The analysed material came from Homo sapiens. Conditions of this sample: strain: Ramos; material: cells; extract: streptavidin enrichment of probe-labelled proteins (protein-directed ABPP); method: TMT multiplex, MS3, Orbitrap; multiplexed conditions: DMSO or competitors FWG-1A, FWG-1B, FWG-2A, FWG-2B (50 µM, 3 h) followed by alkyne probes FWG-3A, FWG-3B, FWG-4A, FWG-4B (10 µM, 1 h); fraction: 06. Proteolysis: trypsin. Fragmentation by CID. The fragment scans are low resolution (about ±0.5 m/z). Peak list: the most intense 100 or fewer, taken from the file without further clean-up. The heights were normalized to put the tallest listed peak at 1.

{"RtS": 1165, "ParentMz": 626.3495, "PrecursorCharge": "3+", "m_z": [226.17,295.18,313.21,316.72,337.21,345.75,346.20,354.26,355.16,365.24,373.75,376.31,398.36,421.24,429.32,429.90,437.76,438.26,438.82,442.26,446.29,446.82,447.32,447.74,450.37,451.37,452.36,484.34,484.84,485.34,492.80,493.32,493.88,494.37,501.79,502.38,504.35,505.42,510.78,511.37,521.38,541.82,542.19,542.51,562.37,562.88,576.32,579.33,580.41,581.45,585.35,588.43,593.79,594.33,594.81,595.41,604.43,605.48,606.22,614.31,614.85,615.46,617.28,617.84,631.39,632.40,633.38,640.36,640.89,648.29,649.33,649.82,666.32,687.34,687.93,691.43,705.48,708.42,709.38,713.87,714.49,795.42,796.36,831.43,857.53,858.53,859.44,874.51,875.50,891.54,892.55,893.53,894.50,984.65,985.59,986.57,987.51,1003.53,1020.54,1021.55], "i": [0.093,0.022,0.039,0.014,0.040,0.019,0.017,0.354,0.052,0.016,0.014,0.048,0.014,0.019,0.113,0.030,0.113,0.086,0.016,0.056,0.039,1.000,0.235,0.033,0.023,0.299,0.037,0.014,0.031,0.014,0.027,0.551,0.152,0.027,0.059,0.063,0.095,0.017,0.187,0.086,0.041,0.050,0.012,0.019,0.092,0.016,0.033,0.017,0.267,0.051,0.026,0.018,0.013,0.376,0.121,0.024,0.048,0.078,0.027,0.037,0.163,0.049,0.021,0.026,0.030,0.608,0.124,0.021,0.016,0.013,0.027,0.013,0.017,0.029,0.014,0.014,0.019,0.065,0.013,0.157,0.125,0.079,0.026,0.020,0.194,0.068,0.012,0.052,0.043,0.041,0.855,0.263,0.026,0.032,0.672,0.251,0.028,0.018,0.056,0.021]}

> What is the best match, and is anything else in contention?
(tmtpro)-AQQPQQPSQEK(tmtpro), 99%

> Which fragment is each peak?
y1^2 226.17, b1 376.31, b5^2 429.32, y5-H2O^2 437.76, y5^2 446.82, y1 451.37, y1 13C 452.36, b6^2 493.32, b2 504.35, b2 13C 505.42, y6^2 510.78, b7^2 541.82, y2-H2O 562.37, y2 580.41, y2 13C 581.45, b8^2 585.35, a3 604.43, b3 632.40, b3 13C 633.38, y3 708.42, y3 13C 709.38, b10^2 713.87, y4 795.42, y4 13C 796.36, b5 857.53, b5 13C 858.53, y5-H2O 874.51, y5 892.55, y5 13C 893.53, b6 985.59, b6 13C 986.57, y6 1020.54, y6 13C 1021.55

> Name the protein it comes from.
Conserved oligomeric Golgi complex subunit 1 (COG1, Q8WTW3), residues 103 to 113.

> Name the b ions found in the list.
b1, b2, b3, b5, b6, b7, b8 and b10.

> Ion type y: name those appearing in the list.
y1, y2, y3, y4, y5 and y6.